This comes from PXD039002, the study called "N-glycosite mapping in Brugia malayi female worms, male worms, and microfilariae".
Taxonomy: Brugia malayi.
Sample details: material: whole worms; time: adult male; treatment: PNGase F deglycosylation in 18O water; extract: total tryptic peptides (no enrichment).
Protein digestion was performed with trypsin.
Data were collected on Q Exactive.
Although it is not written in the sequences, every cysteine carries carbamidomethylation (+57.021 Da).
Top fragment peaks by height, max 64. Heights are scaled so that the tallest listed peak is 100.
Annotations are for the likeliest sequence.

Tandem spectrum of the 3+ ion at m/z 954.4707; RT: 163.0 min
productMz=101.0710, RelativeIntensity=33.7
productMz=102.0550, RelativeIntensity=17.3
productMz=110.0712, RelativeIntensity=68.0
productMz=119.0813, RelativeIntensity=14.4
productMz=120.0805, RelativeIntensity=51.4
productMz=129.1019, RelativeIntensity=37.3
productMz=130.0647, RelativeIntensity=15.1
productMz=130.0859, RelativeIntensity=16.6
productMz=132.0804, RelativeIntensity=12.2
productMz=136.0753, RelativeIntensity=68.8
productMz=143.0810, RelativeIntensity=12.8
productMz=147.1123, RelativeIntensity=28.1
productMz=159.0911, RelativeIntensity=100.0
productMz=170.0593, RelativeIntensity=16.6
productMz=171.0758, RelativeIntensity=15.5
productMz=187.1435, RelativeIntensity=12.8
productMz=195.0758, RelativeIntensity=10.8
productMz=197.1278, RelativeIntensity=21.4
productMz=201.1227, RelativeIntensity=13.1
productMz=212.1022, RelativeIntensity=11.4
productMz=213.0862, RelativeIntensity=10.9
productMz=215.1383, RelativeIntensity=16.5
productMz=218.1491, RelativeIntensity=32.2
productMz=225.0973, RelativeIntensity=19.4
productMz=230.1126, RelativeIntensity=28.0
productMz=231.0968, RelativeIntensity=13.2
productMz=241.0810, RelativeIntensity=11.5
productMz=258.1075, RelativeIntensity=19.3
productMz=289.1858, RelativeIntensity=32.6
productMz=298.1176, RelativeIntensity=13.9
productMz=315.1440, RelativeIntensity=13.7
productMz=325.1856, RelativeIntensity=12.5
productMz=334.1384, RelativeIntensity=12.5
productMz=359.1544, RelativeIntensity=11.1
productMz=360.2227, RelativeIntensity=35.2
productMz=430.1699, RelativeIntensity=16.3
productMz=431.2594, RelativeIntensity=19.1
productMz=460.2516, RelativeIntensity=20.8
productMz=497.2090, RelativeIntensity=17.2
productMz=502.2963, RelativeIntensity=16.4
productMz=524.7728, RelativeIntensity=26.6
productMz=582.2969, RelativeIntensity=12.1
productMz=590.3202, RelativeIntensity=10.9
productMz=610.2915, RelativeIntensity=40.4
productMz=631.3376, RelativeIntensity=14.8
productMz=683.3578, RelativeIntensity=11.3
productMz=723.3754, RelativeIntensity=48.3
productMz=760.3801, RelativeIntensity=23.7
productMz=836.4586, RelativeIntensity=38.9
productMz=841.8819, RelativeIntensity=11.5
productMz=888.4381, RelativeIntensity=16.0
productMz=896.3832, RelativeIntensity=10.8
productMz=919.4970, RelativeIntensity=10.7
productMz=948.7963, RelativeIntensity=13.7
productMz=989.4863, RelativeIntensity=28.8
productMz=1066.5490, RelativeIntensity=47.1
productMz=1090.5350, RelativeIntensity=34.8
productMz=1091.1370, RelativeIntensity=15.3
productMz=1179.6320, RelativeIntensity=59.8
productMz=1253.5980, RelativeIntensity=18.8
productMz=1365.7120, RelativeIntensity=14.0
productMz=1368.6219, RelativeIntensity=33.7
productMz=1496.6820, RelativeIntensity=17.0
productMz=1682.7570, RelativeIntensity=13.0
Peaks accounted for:
mz,ion
147.1123,y1 +K
218.1491,y2 +A
289.1858,y3 +A
360.2227,y4 +A
431.2594,y5 +A
502.2963,y6 +A
631.3376,y7 +E
760.3801,y8 +E
888.4381,y9 +Q
989.4863,y10 +T
1090.5350,y11 +T
1253.5980,y12 +Y
1368.6219,y13 +D
1496.6820,y14 +Q
1682.7570,y15 +W
841.8819,y15²⁺
225.0973,b2 +HS
497.2090,b5 +TGN
610.2915,b6 +L
723.3754,b7 +L
836.4586,b8 +L
1066.5490,b10 +TE
1179.6320,b11 +I
590.3202,b11²⁺
1365.7120,b12 +W
683.3578,b12²⁺
129.1019,y1-H2O
130.0859,y1-NH3
201.1227,y2-NH3
919.4970,b9-H2O
460.2516,b9-H2O²⁺
524.7728,b10-H2O²⁺
582.2969,a6
948.7963,prec-NH3³⁺
143.0810,internal-AA
187.1435,internal-LT-CO
197.1278,internal-LT-H2O
212.1022,internal-TQ-H2O
213.0862,internal-TE-H2O
215.1383,internal-LT
230.1126,internal-TQ
231.0968,internal-TE
258.1075,internal-QE
315.1440,internal-WQ
359.1544,internal-TQE
430.1699,internal-WQD
101.0710,Q immonium
102.0550,E immonium
110.0712,H immonium
136.0753,Y immonium
159.0911,W immonium
Proposed peptides: {"HSTGNLLLTEIWQDYTTQEEAAAAAK": "very strong"}
PTMs: none; Chemical formula: C125H193N33O44; Calculated mass: 2860.3879 Da; Explained intensity: 86%